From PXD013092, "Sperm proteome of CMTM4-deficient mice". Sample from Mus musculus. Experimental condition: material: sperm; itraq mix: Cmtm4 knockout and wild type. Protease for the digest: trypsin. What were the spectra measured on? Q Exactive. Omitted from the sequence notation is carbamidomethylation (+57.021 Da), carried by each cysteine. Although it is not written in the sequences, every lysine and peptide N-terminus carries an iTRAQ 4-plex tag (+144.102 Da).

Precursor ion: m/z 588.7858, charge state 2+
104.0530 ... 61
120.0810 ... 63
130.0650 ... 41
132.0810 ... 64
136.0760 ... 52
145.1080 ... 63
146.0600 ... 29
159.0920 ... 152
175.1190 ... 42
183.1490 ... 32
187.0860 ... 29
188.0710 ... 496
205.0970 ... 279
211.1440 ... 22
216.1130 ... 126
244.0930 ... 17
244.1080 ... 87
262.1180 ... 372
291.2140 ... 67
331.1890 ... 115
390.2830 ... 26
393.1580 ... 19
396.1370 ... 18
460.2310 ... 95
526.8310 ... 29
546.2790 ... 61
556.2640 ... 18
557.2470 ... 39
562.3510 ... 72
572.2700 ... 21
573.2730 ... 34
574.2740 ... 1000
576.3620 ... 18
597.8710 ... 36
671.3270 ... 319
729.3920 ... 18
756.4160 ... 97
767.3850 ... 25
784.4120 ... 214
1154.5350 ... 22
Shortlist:
  WENPLMGW | 99%
PTMs: only the fixed ones
Error: +1.3 ppm
Cleavages seen: 7 of 7
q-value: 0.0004
Peak labels: imm. M at 104.0530 | cleaved tag at 145.1080 | imm. W at 159.0920 | internal PL-CO at 183.1490 | y1-H2O at 187.0860 | y1 at 205.0970 | internal PL at 211.1440 | internal EN at 244.0930 | y2-H2O at 244.1080 | y2 at 262.1180 | b1 at 331.1890 | y3 at 393.1580 | b2 at 460.2310 | a3 at 546.2790 | b3-H2O at 556.2640 | b3-NH3 at 557.2470 | b3 at 574.2740 | b4 at 671.3270 | a5 at 756.4160 | b5-NH3 at 767.3850 | b5 at 784.4120